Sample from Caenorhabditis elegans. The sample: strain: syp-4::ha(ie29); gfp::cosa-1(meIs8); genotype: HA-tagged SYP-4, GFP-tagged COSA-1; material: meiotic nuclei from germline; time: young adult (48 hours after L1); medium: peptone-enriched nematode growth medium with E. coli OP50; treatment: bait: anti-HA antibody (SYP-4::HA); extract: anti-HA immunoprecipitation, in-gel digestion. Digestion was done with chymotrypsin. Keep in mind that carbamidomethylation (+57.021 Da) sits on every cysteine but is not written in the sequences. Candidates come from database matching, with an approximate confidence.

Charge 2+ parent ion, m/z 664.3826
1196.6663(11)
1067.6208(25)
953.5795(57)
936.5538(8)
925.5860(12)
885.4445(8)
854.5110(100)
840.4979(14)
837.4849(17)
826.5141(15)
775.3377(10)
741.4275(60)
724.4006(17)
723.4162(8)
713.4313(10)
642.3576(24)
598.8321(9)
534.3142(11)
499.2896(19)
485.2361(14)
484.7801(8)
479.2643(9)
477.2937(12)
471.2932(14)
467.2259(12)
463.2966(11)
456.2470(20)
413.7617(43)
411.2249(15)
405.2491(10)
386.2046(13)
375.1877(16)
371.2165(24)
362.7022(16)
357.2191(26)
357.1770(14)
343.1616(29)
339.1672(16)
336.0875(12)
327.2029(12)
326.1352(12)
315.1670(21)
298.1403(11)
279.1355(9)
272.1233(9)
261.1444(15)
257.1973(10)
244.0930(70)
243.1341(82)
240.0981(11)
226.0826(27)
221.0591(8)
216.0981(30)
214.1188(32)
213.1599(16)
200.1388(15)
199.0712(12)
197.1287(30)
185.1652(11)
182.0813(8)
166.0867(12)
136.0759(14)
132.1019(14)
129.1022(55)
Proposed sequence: KKQQEVIVNEL [0.99]
PTMs: none
Molecular formula: C58H102N16O19
Error: -0.1 ppm
Intensity explained: 64%
Bonds covered: 7 of 10
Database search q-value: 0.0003
Measured neutral mass: 1326.751 Da
Residues whose order the peaks leave open: Q3-E5
Fragment annotation:
y1	132.1019
y2	261.1444
y3	375.1877
b2	257.1973
b5	642.3576
b6	741.4275
b6++	371.2165
b7	854.5110
b8	953.5795
b8++	477.2937
b9	1067.6208
b9++	534.3142
b10	1196.6663
b10++	598.8321
y2-H2O	243.1341
y3-H2O	357.1770
y4-H2O	456.2470
b6-H2O	723.4162
b6-NH3	724.4006
b6-NH3++	362.7022
b7-NH3	837.4849
b8-NH3	936.5538
a6	713.4313
a7	826.5141
a8	925.5860
internal-VI-CO	185.1652
internal-VI	213.1599
internal-VN	214.1188
internal-NE-CO	216.0981
internal-NE-H2O	226.0826
internal-NE	244.0930
internal-IVN	327.2029
internal-VNE	343.1616
internal-QQEV	485.2361